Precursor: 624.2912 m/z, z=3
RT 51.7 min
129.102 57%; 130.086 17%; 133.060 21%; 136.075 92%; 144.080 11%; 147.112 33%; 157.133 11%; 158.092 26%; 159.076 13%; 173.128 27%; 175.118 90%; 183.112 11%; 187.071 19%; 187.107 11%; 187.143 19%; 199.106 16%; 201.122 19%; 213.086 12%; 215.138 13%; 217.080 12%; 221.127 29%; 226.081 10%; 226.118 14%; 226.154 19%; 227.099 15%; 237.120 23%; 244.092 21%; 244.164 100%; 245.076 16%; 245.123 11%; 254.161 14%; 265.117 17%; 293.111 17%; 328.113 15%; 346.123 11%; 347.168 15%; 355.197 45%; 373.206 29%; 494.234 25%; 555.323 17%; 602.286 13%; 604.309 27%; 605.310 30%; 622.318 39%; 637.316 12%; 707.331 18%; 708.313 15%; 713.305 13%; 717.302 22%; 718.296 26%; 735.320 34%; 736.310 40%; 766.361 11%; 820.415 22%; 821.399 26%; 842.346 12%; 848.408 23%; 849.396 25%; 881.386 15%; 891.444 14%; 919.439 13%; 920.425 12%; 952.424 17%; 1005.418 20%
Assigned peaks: 147.112 -> y1+ +K | 244.164 -> y2+ +P | 373.206 -> y3+ +E | 187.107 -> y3++ | 637.316 -> y5+ +TY | 766.361 -> y6+ +E | 881.386 -> y7+ +D | 952.424 -> y8+ +A | 254.161 -> b2+ +RP | 735.320 -> b6+ | 848.408 -> b7+ +L | 919.439 -> b8+ +A | 129.102 -> y1-H2O+ | 130.086 -> y1-NH3+ | 226.154 -> y2-H2O+ | 355.197 -> y3-H2O+ | 718.296 -> b6-NH3+ | 707.331 -> a6+ | 820.415 -> a7+ | 891.444 -> a8+ | 328.113 -> int. DET-H2O | 346.123 -> int. DET | 136.075 -> Y immonium
Peptide candidates:
  RPC(+57.02)FSSLAADETYEPK [confident, 99%]
Chemical formula: C81H123N21O28S
Theoretical neutral mass: 1869.8567 Da
From protein: Albumin (ALB, A0A6I9IHM8)
Position in protein: 508-523
Species: Vicugna pacos
Observed mass: 1869.852 Da
Residues whose order the peaks leave open: R1-P2, C3-S6, T12-Y13

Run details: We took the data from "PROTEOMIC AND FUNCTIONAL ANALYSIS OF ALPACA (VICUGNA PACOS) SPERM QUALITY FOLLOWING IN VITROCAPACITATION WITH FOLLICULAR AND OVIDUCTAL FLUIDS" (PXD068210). This sample is of Vicugna pacos origin. Sample conditions: material: follicular fluid; time: preovulatory (7-9 mm follicles). Proteins were proteolysed with trypsin. The fragmentation method was HCD, and the measurements were made on Q Exactive.